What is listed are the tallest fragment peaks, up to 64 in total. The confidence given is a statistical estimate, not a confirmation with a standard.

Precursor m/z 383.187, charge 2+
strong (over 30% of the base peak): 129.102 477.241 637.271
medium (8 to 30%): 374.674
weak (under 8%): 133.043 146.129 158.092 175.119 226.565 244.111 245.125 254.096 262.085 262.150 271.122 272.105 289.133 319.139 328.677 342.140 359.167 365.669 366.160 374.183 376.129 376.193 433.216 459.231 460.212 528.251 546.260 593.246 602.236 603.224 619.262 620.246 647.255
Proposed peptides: {"KC[Carbamidomethyl]SAGSR": 0.95}
Modified residues: carbamidomethylation on C2
Chemical formula: C28H52N12O11S
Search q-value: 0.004
Protein: L-glutamate gamma-semialdehyde dehydrogenase (Ferpe_1995, H9UEV0)
Position in protein: 327-333
Protein's organism: Fervidobacterium pennivorans
Order taken from the database: S3-G5
Ions assigned: 637.271: y6, 477.241: y5, 374.674: p-NH3++, 175.119: y1, 620.246: y6-NH3, 133.043: Imm-C(cam), 619.262: y6-H2O, 272.105: b2-NH3, 289.133: b2, 262.150: y2, 245.125: y2-NH3, 158.092: y1-NH3, 459.231: y5-H2O, 460.212: y5-NH3, 319.139: y6++, 271.122: b2-H2O, 374.183: p-H2O++, 376.129: internal C[Carbamidomethyl]SAG

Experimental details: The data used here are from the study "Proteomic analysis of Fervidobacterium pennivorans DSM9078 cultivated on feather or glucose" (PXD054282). The sample derives from Fervidobacterium pennivorans DSM 9078. Conditions of this sample: strain: DSM 9078; genome: CP003260. Protein digestion was performed with trypsin. Recorded on Orbitrap Exploris 480.